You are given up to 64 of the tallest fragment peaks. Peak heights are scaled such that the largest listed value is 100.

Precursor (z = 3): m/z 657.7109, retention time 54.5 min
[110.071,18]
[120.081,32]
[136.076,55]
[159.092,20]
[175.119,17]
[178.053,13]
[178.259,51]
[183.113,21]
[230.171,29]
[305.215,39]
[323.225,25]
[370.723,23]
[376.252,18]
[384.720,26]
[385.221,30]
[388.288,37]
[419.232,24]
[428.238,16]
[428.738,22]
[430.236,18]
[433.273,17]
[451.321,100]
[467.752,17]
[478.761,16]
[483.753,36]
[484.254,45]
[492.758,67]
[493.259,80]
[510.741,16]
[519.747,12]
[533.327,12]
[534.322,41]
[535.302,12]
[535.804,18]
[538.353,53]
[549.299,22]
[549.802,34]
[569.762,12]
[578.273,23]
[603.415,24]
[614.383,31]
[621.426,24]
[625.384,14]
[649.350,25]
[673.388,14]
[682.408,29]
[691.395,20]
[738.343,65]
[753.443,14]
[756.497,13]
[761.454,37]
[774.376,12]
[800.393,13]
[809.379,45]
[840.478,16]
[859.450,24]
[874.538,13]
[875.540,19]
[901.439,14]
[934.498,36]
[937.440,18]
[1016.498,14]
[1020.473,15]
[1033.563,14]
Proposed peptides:
1) [+304.2071]-QTPHSEIIFYK[+304.2071] (99%)
PTMs: a TMTpro tag on the N-terminus and a TMTpro tag on K11 | Molecular formula: C80[13C]14H145N17[15N]4O24 | Monoisotopic mass: 1970.1122 Da | Error: -0.7 ppm | Bond coverage: 9 of 10 | Protein: Set1/Ash2 histone methyltransferase complex subunit ASH2 (Ash2l, Q91X20) | Measured neutral mass: 1970.111 Da | Residues the ladder does not order: P3-H4
Matched peaks: 110.07: immonium H, 120.08: immonium F, 136.08: immonium Y, 305.22: cleaved tag, 384.72: b4^2, 419.23: b5-18^2, 428.24: b5^2, 433.27: b1, 451.32: y1, 483.75: b6-18^2, 492.76: b6^2, 493.26: b6^2 13C, 534.32: b2, 549.30: b7^2, 614.38: y2, 761.45: y3, 874.54: y4

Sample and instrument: Sampled organism(s): Mus musculus. Sample conditions: material: heart. Enzyme: trypsin. Acquisition details: instrument Orbitrap Fusion Lumos, fragmentation HCD.